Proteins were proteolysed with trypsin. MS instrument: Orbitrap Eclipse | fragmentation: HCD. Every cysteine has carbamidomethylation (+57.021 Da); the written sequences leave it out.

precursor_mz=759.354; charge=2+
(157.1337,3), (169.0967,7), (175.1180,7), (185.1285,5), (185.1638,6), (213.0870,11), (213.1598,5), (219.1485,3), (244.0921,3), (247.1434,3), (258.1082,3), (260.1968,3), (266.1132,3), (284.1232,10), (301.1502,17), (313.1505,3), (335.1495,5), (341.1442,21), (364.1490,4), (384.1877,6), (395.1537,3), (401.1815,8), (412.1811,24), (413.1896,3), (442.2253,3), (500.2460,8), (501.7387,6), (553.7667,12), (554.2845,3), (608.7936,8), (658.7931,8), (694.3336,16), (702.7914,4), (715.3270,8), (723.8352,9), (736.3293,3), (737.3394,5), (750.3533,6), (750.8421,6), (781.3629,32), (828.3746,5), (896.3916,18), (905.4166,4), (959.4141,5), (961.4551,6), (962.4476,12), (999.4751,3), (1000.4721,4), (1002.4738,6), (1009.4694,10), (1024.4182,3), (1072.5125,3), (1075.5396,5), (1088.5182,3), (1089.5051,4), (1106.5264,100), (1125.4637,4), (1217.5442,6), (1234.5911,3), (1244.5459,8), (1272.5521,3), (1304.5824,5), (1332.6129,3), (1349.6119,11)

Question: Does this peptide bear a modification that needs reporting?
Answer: No modification to report.

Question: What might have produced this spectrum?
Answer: APDQPLDSPYVCR [99%]

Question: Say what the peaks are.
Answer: 169.0967 is b2, 175.1180 is y1, 213.0870 is int PD, 244.0921 is int DQ, 266.1132 is b3-H2O, 284.1232 is b3, 335.1495 is y2, 341.1442 is int PDQ, 384.1877 is a4, 395.1537 is b4-NH3, 412.1811 is b4, 553.7667 is y9^2, 608.7936 is y10-H2O^2, 694.3336 is y5, 715.3270 is y12-NH3^2, 723.8352 is y12^2, 737.3394 is b7, 750.3533 is precursor-H2O^2, 750.8421 is precursor-NH3^2, 781.3629 is y6, 896.3916 is y7, 1009.4694 is y8, 1088.5182 is y9-H2O, 1089.5051 is y9-NH3, 1106.5264 is y9, 1234.5911 is y10, 1349.6119 is y11

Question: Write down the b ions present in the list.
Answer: b2, b3, b4 and b7.